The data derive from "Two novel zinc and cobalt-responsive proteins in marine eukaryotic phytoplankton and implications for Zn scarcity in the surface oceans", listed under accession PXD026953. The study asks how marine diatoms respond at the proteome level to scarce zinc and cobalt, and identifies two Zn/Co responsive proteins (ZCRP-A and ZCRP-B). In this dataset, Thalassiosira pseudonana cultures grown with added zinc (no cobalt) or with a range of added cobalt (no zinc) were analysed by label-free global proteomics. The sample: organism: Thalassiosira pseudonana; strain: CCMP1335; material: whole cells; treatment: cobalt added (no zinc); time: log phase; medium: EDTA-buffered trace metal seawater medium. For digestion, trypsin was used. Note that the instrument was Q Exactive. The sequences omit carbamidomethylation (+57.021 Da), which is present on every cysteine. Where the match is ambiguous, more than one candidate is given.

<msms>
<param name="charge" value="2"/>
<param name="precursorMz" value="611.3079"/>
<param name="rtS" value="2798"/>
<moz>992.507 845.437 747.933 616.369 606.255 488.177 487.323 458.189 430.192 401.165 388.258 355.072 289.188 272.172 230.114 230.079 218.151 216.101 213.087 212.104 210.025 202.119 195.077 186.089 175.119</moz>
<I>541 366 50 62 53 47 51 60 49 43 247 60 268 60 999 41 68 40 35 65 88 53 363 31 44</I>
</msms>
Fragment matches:
y2 +AK 218.15
y3 +A 289.19
y4 +V 388.26
y5 +V 487.32
y6 +E 616.37
y9 +GGD 845.44
y10 +F 992.51
b2 +TQ 230.11
b6 606.26
b2-H2O 212.10
b2-NH3 213.09
a2 202.12
internal GGD 230.08
internal GDEV 401.17
Candidate peptides:
- TQFGGDEVVAAK, probability 99%
Modifications: none; Monoisotopic mass: 1220.6037 Da; Precursor mass error: -2.0 ppm; Explained intensity: 76%; Backbone bonds with an ion: 7 of 11; Precursor neutral mass: 1220.601 Da